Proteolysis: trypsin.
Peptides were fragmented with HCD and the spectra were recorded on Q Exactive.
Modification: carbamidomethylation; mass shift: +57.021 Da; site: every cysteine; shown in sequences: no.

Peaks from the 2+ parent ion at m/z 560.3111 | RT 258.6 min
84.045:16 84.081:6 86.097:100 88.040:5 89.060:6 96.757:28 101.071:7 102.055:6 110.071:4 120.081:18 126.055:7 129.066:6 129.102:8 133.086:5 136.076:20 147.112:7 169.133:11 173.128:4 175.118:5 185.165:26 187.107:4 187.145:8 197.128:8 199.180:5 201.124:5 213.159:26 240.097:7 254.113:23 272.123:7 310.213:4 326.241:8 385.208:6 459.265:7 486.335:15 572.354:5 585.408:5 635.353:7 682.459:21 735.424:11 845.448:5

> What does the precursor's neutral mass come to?
The calculation (m/z − 1.00728) × 2 returns 1118.608 Da.

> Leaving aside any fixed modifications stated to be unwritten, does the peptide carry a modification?
Yes, list acetylation on the N-terminus.

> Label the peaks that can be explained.
ion	m/z
immonium Q-NH3	84.05
immonium L/I	86.10
immonium Q	101.07
immonium Y	136.08
y1	175.12
b2-H2O	254.11
b2	272.12
b3	385.21
y4	459.27
y5	572.35
y6	735.42

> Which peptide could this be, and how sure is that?
1) [Acetyl]-TQLYLGNLR	99%

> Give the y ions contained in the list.
y1, y4, y5 and y6.

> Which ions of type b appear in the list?
b2 and b3.

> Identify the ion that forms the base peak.
mz=86.097; ion=immonium L/I; description=the immonium ion of leucine or isoleucine

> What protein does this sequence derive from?
Uncharacterized protein (TRIADDRAFT_54023, B3RQW6, Trichoplax adhaerens), residues 2 to 10.